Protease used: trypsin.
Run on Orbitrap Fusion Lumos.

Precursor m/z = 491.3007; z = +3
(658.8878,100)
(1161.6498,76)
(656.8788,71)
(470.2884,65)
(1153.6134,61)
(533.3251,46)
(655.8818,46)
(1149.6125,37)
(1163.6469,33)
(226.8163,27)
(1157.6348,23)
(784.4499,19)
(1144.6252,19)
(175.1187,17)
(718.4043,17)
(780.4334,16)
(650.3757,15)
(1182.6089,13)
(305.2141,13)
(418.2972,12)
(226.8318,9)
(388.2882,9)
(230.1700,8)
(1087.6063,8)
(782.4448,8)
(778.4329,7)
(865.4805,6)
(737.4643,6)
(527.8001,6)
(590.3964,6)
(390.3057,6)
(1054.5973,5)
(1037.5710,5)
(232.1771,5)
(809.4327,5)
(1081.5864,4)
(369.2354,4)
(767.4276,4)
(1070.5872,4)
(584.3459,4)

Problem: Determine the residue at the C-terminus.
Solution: Arginine (R)

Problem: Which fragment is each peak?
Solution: 175.1187: y(1) +R | 470.2884: y(5)(2+) | 1054.5973: y(6) +D | 527.8001: y(6)(2+) | 418.2972: b(1) +(tmtpro)-I | 533.3251: b(2) +D | 718.4043: b(4) +AN | 865.4805: b(5) +F | 590.3964: y(2)-17 | 737.4643: y(3)-17 | 369.2354: y(3)-17(2+) | 1037.5710: y(6)-17 | 390.3057: a(1) | 305.2141: tag ion

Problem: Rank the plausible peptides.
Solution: (tmtpro)-IDANFK(tmtpro)R (near certain, 99%)

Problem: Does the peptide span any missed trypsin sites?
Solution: Count: 1. Location: after K6.

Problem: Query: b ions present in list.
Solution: b1, b2, b4 and b5.

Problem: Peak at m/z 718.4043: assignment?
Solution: The peak at m/z 718.4043 comes from b(4), that is, the first 4 residues (IDAN), charge 1+.

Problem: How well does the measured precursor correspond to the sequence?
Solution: Expected m/z 491.3007; deviation -0.1 ppm.